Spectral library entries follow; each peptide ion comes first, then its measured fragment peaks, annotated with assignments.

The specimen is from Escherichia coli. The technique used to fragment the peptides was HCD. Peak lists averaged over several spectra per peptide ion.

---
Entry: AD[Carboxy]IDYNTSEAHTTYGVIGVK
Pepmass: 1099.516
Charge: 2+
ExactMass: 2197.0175
masses: [226.119,227.102,229.118,230.077,244.130,245.132,303.203,315.167,343.161,344.145,344.184,362.171,415.181,416.286,458.188,572.381,573.257,588.304,638.355,656.363,735.441,758.407,773.372,813.489,836.489,852.484,865.481,870.430,937.541,984.495,995.478,1029.504,1030.509,1056.571,1069.509,1073.520,1074.569,1075.587,1077.525,1079.615,1081.514,1082.524,1090.518,1117.556,1118.560,1142.537,1145.631,1254.692,1274.669,1345.693,1361.714,1438.700,1439.690,1462.761,1553.694,1554.682,1555.760,1556.814,1557.780,1563.811,1564.794,1576.800,1577.796,1739.843]
heights: [103,227,110,165,114,115,352,156,212,147,999,98,158,255,328,109,104,548,128,174,95,113,121,134,128,561,119,359,264,162,105,238,244,126,112,159,407,193,176,180,127,137,203,126,135,107,235,150,123,109,206,199,363,188,158,320,358,216,128,162,97,139,172,169]
assignment: [null,null,null,null,null,null,"y3",null,null,"b3",null,null,null,"y4",null,"y6",null,null,null,null,"y7",null,null,null,"y8",null,null,"y16 2+","y9","y18 2+",null,null,null,"y10-H2O",null,null,"y10","y10 13C",null,null,null,null,"p-H2O 2+",null,null,null,"y11",null,"y12",null,"y13",null,null,"y14",null,null,null,null,null,null,null,"y15","y15 13C","y16"]
Conf.: near certain